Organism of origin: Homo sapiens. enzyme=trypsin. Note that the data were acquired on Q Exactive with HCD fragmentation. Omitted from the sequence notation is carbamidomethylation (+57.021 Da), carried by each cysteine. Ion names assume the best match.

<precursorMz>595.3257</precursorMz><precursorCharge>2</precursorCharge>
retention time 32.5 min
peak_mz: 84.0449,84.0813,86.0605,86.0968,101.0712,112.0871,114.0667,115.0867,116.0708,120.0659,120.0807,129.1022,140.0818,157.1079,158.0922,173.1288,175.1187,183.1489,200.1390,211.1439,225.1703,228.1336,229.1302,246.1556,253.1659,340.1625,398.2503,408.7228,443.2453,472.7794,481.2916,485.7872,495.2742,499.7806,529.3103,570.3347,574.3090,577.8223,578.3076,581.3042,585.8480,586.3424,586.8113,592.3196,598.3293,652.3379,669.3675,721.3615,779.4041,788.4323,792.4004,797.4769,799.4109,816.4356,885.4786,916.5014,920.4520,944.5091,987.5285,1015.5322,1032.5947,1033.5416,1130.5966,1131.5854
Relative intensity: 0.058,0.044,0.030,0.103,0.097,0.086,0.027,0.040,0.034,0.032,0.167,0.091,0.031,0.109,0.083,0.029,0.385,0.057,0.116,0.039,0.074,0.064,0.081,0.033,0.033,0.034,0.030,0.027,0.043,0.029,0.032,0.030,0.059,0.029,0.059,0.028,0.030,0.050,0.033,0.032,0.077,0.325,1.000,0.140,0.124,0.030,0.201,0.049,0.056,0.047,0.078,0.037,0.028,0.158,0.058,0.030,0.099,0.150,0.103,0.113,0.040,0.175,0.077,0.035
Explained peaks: 175.1187 = y1 +R, 246.1556 = y2 +A, 592.3196 = y5 +AFQ, 721.3615 = y6 +E, 792.4004 = y7 +A, 920.4520 = y8 +Q, 1033.5416 = y9 +L, 398.2503 = b3 +RLQ, 598.3293 = b5 +AE, 669.3675 = b6 +A, 816.4356 = b7 +F, 408.7228 = b7(2+), 1015.5322 = b9 +QA, 157.1079 = y1-H2O, 158.0922 = y1-NH3, 229.1302 = y2-NH3, 253.1659 = b2-NH3, 581.3042 = b5-NH3, 652.3379 = b6-NH3, 799.4109 = b7-NH3, 570.3347 = a5, 586.8113 = precursor-NH3(2+), 84.0449 = Imm-E-H2O, 86.0968 = Imm-L/I, 101.0712 = Imm-Q, 112.0871 = Imm-R-NH3, 120.0807 = Imm-F
Peptide call: RLQAEAFQAR, probability 0.99
PTMs: none | Elemental formula: C51H84N18O15 | Calculated mass: 1188.6364 Da | Matched intensity: 62% | Bonds covered: 9 of 9 | Protein match: Apolipoprotein E (APOE, P02649) | Protein positions: 269-278 | Termini: one end was not made by the enzyme | Order not fixed by the main ion series: none